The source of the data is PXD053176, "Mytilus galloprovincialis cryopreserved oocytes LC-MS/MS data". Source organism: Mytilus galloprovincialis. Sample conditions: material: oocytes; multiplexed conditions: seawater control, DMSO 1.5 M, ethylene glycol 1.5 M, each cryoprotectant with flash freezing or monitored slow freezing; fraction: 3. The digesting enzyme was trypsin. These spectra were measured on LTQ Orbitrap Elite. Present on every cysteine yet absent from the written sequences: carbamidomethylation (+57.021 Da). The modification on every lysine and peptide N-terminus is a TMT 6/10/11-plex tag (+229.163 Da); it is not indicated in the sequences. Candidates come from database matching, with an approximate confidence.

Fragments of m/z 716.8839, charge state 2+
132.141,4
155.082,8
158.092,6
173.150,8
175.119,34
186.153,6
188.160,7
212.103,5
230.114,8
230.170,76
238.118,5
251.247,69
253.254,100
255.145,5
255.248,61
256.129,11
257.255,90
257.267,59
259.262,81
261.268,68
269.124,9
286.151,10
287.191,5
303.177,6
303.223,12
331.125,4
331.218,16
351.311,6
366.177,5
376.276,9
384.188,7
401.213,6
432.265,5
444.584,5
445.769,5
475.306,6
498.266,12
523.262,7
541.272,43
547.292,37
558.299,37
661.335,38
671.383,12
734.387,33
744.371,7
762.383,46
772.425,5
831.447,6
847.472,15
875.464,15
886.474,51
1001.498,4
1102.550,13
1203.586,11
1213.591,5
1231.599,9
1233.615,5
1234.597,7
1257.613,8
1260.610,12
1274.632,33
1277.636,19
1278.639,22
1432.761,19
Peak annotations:
  175.119 y1
  303.177 y2
  558.299 y5
  671.383 y6
  772.425 y7
  886.474 y8
  1001.498 y9
  1102.550 y10
  331.218 b1
  432.265 b2
  547.292 b3
  661.335 b4
  762.383 b5
  875.464 b6
  158.092 y1-NH3
  286.151 y2-NH3
  541.272 y5-NH3
  744.371 b5-H2O
  303.223 a1
  734.387 a5
  847.472 a6
  1432.761 prec
  238.118 int PGT-H2O
  256.129 int PGT
  331.125 int TDN
  384.188 int PGTQ
  230.170 intact tag
Assignment: TTDNTLPGTQR [0.99]
PTMs: only the fixed ones; Formula: C56[13C]4H102N17[15N]O22; Calculated monoisotopic mass: 1431.7521 Da; Backbone bonds with an ion: 8 of 10; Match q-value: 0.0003; Species: Mytilus galloprovincialis